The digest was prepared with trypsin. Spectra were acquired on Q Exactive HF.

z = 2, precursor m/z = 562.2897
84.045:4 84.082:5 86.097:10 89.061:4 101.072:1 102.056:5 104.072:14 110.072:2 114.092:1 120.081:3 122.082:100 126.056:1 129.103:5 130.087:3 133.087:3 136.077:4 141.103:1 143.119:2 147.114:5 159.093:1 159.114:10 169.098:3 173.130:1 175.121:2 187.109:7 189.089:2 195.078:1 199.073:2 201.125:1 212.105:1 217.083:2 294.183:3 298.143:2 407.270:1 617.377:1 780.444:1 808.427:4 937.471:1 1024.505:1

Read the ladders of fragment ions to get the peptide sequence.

In neutral form, the 2+ precursor at m/z 562.2897 has a mass of 1122.565 Da.

The y series goes from the C-terminus, and its starting value is water plus a proton (19.018):
y1 147.114: +128.096 = K
y2 294.183: +147.069 = F
y3 407.270: +113.087 = L/I
y 808.427: +401.157 = a stretch that the mass alone does not identify
y 937.471: +129.044 = E
y 1024.505: +87.034 = S
Subtract the last y ion from the whole peptide (MH+): 99.07 = V

The steps fix VSE{401.157}LFK, where a mass stands for residues that they leave open. L = Leu or Ile.

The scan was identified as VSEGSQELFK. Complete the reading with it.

GSQE accounts for the 401.157 gap (calc. 401.155).
The peptide's calculated mass is 1122.556 Da.

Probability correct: 99%
Peak annotations: 84.045: Imm-E-H2O, 84.082: Imm-K-NH3, 86.097: Imm-L/I, 101.072: Imm-Q, 102.056: Imm-E, 120.081: Imm-F, 129.103: y1-H2O, 130.087: y1-NH3, 147.114: y1, 159.114: a2, 169.098: b2-H2O, 187.109: b2, 294.183: y2, 298.143: b3-H2O, 407.270: y3, 808.427: y7, 937.471: y8, 1024.505: y9